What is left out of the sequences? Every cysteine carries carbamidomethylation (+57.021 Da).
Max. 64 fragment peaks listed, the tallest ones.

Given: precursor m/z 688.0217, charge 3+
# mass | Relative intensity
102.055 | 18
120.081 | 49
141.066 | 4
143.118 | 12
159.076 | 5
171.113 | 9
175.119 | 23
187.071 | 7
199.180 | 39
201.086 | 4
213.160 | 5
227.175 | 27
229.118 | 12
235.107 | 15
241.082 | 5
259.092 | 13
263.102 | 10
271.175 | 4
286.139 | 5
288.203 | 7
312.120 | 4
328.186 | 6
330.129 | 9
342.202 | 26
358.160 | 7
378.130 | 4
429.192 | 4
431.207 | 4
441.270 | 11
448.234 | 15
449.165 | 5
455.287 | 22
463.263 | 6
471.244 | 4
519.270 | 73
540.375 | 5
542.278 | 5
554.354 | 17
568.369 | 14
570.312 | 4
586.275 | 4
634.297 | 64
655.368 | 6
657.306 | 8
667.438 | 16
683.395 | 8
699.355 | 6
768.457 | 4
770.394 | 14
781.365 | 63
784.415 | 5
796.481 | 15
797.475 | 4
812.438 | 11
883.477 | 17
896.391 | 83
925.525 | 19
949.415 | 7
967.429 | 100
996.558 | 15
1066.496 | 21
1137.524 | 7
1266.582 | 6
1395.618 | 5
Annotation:
ion	m/z
y(1) +R	175.12
y(2) +I	288.20
y(3) +C	448.23
y(4) +A	519.27
y(5) +D	634.30
y(6) +F	781.37
y(7) +D	896.39
y(8) +A	967.43
y(9) +V	1066.50
y(10) +A	1137.52
y(11) +E	1266.58
y(12) +E	1395.62
b(2) +IL	227.18
b(4) +LD	455.29
b(5) +L	568.37
b(6) +V	667.44
b(7) +E	796.48
b(8) +E	925.53
b(9) +A	996.56
y(2)-NH3	271.18
y(3)-NH3	431.21
y(8)-H2O	949.42
a(2)	199.18
a(5)	540.38
int(AV-CO)	143.12
int(AD-CO)	159.08
int(AV)	171.11
int(AD)	187.07
int(EA)	201.09
int(LV)	213.16
int(LD)	229.12
int(DF-CO)	235.11
int(EE-H2O)	241.08
int(EE)	259.09
int(DF)	263.10
int(VAD)	286.14
int(EEA-H2O)	312.12
int(DLV)	328.19
int(EEA)	330.13
int(LLD)	342.20
int(VEE)	358.16
int(DFD)	378.13
int(LDLV)	441.27
int(ADFD)	449.17
int(LVEE)	471.24
immonium E	102.06
immonium F	120.08
Candidates:
* ILLDLVEEAVADFDACIR (prob. 98%)
Mods: only the fixed ones | Chemical formula: C91H148N22O30S | Share of listed intensity explained: 88% | Stretches of unproven order: L3-D4

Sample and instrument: The sample was obtained from Mus musculus. Experimental condition: genotype: wild type; material: lung; extract: integral membrane fraction (carbonate-extracted); time: adult. Digest: trypsin.